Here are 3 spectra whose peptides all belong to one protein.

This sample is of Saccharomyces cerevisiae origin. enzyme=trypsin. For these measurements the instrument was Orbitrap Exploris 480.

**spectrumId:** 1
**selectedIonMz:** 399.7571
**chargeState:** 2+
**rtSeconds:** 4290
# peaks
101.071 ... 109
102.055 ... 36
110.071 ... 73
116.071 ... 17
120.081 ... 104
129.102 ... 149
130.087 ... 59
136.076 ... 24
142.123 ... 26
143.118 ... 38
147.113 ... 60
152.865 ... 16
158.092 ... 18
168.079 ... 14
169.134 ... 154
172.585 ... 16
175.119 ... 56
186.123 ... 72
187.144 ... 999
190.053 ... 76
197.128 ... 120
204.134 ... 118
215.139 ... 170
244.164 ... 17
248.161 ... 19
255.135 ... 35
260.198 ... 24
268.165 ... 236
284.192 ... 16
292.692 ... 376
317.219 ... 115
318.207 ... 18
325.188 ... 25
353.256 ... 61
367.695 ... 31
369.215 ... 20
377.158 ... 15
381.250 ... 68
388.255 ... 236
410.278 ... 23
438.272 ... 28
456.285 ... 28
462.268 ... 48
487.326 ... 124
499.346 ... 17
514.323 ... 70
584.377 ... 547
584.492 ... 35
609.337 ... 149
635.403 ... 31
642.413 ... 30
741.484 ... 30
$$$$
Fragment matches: {"147.113": "y1+", "204.134": "y2+", "317.219": "y3+", "388.255": "y4+", "487.326": "y5+", "244.164": "y5++", "584.377": "y6+", "292.692": "y6++", "215.139": "b2+", "129.102": "y1-H2O+", "130.087": "y1-NH3+", "186.123": "y2-H2O+", "197.128": "b2-H2O+", "187.144": "a2+", "268.165": "PVA internal", "381.250": "LPVA internal", "438.272": "PVALG internal"}
Matches:
- TLPVALGK (0.99)

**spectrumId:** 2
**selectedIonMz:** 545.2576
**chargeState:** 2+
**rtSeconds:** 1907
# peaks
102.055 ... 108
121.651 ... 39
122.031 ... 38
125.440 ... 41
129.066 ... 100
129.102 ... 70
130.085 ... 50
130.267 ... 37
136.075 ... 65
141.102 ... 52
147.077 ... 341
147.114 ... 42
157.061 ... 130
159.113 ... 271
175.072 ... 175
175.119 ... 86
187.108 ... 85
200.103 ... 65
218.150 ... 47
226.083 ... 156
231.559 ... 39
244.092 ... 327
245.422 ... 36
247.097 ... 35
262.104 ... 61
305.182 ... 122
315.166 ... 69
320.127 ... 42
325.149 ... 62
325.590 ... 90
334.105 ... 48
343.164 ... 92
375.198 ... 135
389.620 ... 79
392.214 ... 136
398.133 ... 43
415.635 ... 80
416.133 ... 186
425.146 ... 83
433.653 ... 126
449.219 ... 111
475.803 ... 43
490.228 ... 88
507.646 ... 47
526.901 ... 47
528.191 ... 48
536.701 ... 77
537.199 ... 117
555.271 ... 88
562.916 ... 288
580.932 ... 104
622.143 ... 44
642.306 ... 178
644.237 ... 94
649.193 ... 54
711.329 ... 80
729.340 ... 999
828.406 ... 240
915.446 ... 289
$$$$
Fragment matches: {"147.114": "y1+", "218.150": "y2+", "305.182": "y3+", "392.214": "y4+", "555.271": "y5+", "642.306": "y6+", "729.340": "y7+", "828.406": "y8+", "915.446": "y9+", "175.072": "b2+", "262.104": "b3+", "129.102": "y1-H2O+", "130.085": "y1-NH3+", "711.329": "y7-H2O+", "449.219": "y9-H2O++", "157.061": "b2-H2O+", "244.092": "b3-H2O+", "343.164": "b4-H2O+", "147.077": "a2+", "159.113": "SV-CO internal", "187.108": "SV internal", "136.075": "Imm-Y"}
Matches:
- SSSVSSYSSAK (0.99)

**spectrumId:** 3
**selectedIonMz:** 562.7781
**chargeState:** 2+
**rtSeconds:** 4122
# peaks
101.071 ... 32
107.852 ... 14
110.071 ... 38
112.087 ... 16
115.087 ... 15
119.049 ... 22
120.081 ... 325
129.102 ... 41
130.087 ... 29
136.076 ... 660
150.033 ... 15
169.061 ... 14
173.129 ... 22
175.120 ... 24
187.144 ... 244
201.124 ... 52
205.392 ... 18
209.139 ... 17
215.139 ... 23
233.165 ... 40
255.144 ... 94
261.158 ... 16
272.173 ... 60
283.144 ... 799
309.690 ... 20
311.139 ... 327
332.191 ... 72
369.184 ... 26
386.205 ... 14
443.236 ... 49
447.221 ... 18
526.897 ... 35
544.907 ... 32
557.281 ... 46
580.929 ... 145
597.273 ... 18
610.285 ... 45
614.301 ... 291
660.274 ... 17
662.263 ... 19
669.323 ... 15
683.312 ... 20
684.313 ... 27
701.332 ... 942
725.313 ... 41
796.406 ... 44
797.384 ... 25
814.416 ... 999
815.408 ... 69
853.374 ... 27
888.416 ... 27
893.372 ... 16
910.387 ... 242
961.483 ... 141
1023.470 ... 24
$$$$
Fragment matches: {"175.120": "y1+", "272.173": "y2+", "443.236": "y4+", "557.281": "y5+", "614.301": "y6+", "701.332": "y7+", "814.416": "y8+", "961.483": "y9+", "311.139": "b2+", "853.374": "b8+", "255.144": "y2-NH3+", "369.184": "y3-NH3+", "597.273": "y6-NH3+", "684.313": "y7-NH3+", "796.406": "y8-H2O+", "797.384": "y8-NH3+", "283.144": "a2+", "173.129": "LS-CO internal", "201.124": "LS internal", "233.165": "FL-CO internal", "261.158": "FL internal", "112.087": "Imm-R-NH3", "120.081": "Imm-F", "136.076": "Imm-Y"}
Matches:
- YFLSGNGNPR (0.99)

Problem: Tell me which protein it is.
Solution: Small ribosomal subunit protein mS29 (RSM23, Q01163).

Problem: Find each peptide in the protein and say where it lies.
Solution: SSSVSSYSSAK (39-49), TLPVALGK (354-361), YFLSGNGNPR (430-439).

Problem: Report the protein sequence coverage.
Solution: 6% coverage, from 29 of 450 residues.